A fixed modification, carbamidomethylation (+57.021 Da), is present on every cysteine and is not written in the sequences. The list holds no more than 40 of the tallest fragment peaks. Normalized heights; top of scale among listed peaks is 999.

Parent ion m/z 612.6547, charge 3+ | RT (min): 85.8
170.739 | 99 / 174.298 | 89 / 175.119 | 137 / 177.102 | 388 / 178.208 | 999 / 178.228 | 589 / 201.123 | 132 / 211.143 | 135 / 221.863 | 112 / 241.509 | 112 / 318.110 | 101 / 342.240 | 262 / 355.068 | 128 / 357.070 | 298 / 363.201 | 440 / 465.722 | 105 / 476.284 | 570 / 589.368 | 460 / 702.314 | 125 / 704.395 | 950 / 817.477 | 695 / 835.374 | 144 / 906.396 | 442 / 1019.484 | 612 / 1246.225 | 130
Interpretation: GFGSDK[GG]EAILDIITSR
Reliability: high
Theoretical neutral mass: 1834.9425 Da | Precursor mass error: -0.1 ppm | Cleavages seen: 7 of 15 | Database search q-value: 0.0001 | Protein's organism: Homo sapiens | Observed mass: 1834.942 Da | Order not fixed by the main ion series: G1-A8, T14-S15
Peak annotations: 175.119 [y1], 177.102 [a2], 363.201 [y3], 476.284 [y4], 589.368 [y5], 704.395 [y6], 817.477 [y7], 906.396 [b8], 1019.484 [b9]

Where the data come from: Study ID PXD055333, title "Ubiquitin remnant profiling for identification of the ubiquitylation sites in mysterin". The biological material was derived from Homo sapiens. Experimental condition: strain: HEK293T; material: cells; genotype: mysterin RING finger mutant (H4014N) overexpression; extract: K-ε-GG ubiquitin remnant peptide enrichment. The protease here was trypsin. Acquisition: HCD on Orbitrap Fusion Lumos.